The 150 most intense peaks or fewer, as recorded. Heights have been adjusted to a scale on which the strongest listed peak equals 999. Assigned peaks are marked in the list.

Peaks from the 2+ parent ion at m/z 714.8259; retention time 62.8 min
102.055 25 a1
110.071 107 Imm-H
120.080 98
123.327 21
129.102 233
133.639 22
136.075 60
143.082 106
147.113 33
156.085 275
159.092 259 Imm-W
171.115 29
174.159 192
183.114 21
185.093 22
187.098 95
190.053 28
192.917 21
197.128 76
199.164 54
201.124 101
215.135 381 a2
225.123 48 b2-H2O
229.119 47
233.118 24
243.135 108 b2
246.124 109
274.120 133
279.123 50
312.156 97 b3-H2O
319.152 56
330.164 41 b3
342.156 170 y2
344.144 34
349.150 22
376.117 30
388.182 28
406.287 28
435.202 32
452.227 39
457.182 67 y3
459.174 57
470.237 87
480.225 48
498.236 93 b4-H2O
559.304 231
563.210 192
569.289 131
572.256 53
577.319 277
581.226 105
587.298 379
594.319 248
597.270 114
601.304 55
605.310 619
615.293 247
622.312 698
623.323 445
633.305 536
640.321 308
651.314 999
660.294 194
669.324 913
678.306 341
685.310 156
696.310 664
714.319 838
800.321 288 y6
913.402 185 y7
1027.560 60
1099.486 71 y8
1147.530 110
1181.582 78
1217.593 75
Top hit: ELSWIDVEDWH [85%]
Modified residues: none; Calculated monoisotopic mass: 1427.6357 Da; Mass error: +1.1 ppm; Backbone bonds with an ion: 6 of 10; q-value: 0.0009; Neutral mass: 1427.637 Da; Termini: one end was not made by the enzyme; Order not shown by the fragments: E1-L2, D6-E8, W10-H11

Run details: Digested with trypsin.